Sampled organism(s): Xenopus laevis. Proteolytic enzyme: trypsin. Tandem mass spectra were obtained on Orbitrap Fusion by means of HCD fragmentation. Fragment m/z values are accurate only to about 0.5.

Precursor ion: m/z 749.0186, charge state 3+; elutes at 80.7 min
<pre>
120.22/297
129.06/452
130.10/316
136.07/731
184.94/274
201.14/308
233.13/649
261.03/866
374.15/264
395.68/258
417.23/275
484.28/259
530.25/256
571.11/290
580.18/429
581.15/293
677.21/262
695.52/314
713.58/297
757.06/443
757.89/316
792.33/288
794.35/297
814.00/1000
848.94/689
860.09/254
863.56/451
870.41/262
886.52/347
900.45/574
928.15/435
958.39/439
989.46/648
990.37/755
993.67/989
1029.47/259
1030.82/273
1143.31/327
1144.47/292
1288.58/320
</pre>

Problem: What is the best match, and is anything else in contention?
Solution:
1. NRPDEFTELGEYVDAFSQK - 0.99

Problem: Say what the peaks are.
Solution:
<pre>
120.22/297 [imm F]
129.06/452 [y1-H2O]
130.10/316 [?]
136.07/731 [imm Y]
184.94/274 [b3^2]
201.14/308 [?]
233.13/649 [?]
261.03/866 [?]
374.15/264 [?]
395.68/258 [?]
417.23/275 [?]
484.28/259 [?]
530.25/256 [?]
571.11/290 [b10-H2O^2]
580.18/429 [y5 or b10^2]
581.15/293 [?]
677.21/262 [y6-H2O]
695.52/314 [y6]
713.58/297 [?]
757.06/443 [?]
757.89/316 [?]
792.33/288 [?]
794.35/297 [y7]
814.00/1000 [?]
848.94/689 [?]
860.09/254 [b15-H2O^2 or b7]
863.56/451 [?]
870.41/262 [?]
886.52/347 [?]
900.45/574 [?]
928.15/435 [?]
958.39/439 [?]
989.46/648 [b8]
990.37/755 [?]
993.67/989 [?]
1029.47/259 [?]
1030.82/273 [?]
1143.31/327 [y10]
1144.47/292 [y10 13C]
1288.58/320 [b11]
</pre>